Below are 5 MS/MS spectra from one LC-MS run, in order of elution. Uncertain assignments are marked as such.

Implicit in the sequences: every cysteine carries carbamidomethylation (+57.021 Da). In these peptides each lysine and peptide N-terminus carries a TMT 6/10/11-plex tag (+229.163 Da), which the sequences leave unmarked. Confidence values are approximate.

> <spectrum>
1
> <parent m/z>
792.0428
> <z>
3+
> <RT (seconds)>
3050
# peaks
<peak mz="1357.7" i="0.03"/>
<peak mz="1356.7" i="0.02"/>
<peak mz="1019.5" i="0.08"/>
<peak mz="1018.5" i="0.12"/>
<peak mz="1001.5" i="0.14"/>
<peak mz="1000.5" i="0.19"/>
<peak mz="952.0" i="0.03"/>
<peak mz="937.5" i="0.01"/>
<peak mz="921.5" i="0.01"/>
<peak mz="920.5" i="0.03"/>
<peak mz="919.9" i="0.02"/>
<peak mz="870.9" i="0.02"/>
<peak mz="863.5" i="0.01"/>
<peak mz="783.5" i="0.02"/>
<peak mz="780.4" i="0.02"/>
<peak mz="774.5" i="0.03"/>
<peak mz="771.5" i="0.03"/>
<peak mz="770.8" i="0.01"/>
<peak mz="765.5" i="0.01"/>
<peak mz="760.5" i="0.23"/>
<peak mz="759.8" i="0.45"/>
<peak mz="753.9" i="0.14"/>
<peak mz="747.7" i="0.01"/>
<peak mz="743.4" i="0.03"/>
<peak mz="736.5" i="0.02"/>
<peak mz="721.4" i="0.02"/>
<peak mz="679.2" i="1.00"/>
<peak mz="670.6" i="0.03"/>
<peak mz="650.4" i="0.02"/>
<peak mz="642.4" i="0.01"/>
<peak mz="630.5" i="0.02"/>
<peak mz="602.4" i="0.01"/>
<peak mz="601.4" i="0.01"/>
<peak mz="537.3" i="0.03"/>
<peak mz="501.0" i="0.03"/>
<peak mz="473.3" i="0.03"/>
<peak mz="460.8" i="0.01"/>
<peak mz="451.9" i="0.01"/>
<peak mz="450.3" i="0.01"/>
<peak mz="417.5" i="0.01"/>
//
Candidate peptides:
  DQPPS(+79.97)PSPPPQSEALSSTSR (0.85)
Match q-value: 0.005
Precursor neutral mass: 2373.107 Da
Assigned peaks: 679.2 y_13^2, 759.8 p-H3PO4^3, 1000.5 b_7-H2O, 753.9 b_12-H2O^2, 1018.5 b_7, 1019.5 b_7 iso1, 473.3 b_2, 537.3 y_5, 920.5 b_7-H3PO4, 630.5 y_12^2, 736.5 b_5-H3PO4, 1356.7 y_13, 921.5 b_7-H3PO4 iso1, 937.5 y_9

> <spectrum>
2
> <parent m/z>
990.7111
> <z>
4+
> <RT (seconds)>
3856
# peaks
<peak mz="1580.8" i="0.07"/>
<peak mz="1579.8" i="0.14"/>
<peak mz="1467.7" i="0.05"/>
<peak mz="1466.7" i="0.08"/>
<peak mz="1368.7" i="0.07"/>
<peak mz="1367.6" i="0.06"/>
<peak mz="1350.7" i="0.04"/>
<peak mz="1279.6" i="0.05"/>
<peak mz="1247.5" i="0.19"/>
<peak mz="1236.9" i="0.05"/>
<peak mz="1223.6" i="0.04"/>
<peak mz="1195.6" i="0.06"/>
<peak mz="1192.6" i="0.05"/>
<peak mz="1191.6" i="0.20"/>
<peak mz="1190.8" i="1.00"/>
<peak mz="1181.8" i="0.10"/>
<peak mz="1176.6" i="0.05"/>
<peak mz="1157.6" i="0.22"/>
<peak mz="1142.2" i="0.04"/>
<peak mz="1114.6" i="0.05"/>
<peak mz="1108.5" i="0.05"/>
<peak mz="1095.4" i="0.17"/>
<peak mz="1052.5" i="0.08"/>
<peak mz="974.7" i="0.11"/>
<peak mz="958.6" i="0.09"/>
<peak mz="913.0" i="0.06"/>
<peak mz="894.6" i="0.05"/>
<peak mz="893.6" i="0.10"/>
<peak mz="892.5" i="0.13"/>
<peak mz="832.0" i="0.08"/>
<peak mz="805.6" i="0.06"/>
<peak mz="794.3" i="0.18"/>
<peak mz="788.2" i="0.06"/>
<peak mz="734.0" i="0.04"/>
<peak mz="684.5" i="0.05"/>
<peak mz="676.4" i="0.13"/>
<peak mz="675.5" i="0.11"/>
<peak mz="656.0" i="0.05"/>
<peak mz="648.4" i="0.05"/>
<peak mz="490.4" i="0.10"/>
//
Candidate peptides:
  SALM(+15.99)DESEDSGVIPGSHSENALHASEEEEGEGGK isolated at M+1 (0.98)
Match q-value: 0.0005
Precursor neutral mass: 3958.815 Da (M+1 peak)
Assigned peaks: 1190.8 y_21^2, 1157.6 b_31^3, 1247.5 y_22^2, 794.3 y_21^3, 1095.4 b_29^3, 1579.8 b_13, 676.4 y_5, 892.5 b_6, 1181.8 y_21-H2O^2, 490.4 y_3, 1466.7 b_12, 832.0 y_22^3, 1368.7 y_25^2, 1580.8 b_13 iso1, 913.0 y_25^3, 1367.6 b_11, 805.6 y_6, 1236.9 b_22^2, 648.4 b_4, 1467.7 b_12 iso1, 1279.6 y_10, 1108.5 b_8, 1223.6 b_9, 1350.7 y_11, 1142.2 y_20^2

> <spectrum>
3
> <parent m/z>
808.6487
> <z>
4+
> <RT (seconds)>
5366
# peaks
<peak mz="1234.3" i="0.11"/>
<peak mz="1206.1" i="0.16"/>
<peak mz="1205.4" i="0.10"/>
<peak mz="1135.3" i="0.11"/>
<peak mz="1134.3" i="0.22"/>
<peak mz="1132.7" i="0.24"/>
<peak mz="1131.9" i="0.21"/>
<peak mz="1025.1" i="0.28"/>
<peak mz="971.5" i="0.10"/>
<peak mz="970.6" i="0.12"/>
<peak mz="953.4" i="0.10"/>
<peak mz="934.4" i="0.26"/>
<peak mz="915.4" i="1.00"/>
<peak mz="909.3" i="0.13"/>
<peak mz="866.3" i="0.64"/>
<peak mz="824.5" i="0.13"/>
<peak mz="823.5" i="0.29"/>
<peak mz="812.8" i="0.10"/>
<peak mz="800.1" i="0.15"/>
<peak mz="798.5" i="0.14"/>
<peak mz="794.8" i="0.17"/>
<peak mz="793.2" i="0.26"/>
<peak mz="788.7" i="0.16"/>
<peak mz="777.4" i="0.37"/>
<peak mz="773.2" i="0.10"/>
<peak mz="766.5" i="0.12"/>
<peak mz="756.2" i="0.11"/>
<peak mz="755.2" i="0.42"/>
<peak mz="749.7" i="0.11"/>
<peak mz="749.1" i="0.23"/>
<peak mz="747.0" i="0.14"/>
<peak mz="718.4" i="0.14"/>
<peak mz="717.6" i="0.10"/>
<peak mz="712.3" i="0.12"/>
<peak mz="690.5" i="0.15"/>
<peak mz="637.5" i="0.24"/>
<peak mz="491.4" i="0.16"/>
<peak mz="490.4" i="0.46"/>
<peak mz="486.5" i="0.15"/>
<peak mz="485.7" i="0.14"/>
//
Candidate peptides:
  SNQLFN(+0.98)GHGGHIMPPTQSQFGEM(+15.99)GGK (0.70)
  SN(+0.98)QLFNGHGGHIMPPTQSQFGEM(+15.99)GGK (0.10)
  SNQ(+0.98)LFNGHGGHIMPPTQSQFGEM(+15.99)GGK (0.05)
Precursor neutral mass: 3230.566 Da
Assigned peaks for the leading candidate: 490.4 y_3, 823.5 y_6, 637.5 y_4, 1131.9 b_19^2, 491.4 y_3 iso1, 690.5 b_11^2, 747.0 b_12^2, 824.5 y_6 iso1, 970.6 y_7, 766.5 y_5, 712.3 b_18^3, 812.8 b_13^2, 1205.4 b_20^2

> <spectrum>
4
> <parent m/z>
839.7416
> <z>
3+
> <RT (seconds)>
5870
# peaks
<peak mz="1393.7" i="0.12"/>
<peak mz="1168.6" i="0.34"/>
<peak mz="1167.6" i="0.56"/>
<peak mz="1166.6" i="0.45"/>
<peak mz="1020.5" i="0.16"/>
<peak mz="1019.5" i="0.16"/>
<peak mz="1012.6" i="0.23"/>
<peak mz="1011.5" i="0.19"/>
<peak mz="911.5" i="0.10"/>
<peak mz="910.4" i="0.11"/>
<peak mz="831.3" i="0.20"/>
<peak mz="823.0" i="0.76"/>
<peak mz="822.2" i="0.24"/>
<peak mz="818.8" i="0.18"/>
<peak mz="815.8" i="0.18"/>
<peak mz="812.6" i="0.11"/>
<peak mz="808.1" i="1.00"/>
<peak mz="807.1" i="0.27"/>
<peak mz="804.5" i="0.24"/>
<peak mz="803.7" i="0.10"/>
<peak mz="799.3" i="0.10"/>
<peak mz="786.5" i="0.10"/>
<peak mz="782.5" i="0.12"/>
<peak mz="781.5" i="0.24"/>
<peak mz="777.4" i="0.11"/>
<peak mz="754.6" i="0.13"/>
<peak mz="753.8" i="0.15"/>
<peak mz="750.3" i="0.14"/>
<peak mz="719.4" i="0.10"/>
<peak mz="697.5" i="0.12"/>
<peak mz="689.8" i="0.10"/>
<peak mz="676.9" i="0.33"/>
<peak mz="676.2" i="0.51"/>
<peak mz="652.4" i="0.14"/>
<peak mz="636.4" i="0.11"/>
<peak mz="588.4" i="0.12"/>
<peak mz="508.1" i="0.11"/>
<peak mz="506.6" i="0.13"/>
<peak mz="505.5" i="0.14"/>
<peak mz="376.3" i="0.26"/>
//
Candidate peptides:
  LTDSEDEFPEITEEM(+15.99)EK isolated at M+1 (0.99)
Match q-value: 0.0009
Precursor neutral mass: 2516.203 Da (M+1 peak)
Assigned peaks: 676.2 y_9^2, 1166.6 b_8, 376.3 y_1, 781.5 y_4, 1011.5 y_6, 1019.5 b_7, 753.8 b_11^2, 652.4 y_3, 505.5 y_2, 782.5 y_4 iso1, 910.4 y_5

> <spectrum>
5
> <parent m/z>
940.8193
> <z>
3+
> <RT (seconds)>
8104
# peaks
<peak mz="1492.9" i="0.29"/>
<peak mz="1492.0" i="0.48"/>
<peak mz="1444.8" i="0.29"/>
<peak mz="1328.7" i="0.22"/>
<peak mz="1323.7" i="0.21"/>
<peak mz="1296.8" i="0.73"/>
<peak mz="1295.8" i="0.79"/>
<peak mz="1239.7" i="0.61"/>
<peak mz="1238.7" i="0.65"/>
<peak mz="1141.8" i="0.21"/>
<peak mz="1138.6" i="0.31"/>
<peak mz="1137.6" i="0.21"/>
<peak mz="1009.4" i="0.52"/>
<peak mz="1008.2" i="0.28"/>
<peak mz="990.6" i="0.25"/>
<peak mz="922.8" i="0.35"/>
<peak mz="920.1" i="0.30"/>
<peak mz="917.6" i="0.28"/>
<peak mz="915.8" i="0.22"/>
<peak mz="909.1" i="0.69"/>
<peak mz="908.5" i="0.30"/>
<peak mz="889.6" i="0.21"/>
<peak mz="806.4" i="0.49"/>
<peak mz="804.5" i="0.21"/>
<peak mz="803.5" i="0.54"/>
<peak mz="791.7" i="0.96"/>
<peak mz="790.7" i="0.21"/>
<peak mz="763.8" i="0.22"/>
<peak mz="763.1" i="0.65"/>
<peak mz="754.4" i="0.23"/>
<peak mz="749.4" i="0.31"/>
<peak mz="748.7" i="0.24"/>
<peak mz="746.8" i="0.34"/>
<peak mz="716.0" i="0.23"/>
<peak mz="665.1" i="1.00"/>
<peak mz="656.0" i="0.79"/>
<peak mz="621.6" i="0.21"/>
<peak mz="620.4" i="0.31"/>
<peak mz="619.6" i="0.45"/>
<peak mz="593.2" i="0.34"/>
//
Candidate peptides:
  ESQMTPSHGGSPVGPPQLPIMSSLR isolated at M+1 (0.90)
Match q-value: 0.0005
Precursor neutral mass: 2819.436 Da (M+1 peak)
Assigned peaks: 665.1 b_11^2, 791.7 b_14^2, 1295.8 y_12, 1296.8 y_12 iso1, 763.1 b_13^2, 1238.7 y_11, 1239.7 y_11 iso1, 803.5 y_7, 1009.4 b_18^2, 806.4 b_5, 1492.0 y_14, 746.8 y_14^2, 593.2 y_5, 749.4 y_22^3, 1492.9 y_14 iso1, 990.6 b_7, 754.4 b_13-NH3^2 or b_13-H2O^2, 1328.7 b_11, 915.8 y_18^2, 1141.8 y_10, 804.5 y_7 iso1

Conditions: Organism(s): Homo sapiens. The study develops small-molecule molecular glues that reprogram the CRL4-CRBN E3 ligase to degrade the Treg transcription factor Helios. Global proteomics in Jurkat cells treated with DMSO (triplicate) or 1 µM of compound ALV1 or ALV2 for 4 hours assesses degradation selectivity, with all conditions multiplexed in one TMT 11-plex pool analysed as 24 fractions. The sample: run type: fraction series; strain: Jurkat; material: cells; health: T-cell acute lymphoblastic leukemia cell line; time: 4 hours; tmt channels: vehicle (DMSO) x3, ALV1 1 µM, ALV2 1 µM; fraction: 23. Cleaved with trypsin. Data were collected with CID fragmentation on Orbitrap Fusion Lumos. Fragment tolerance: 0.5 m/z.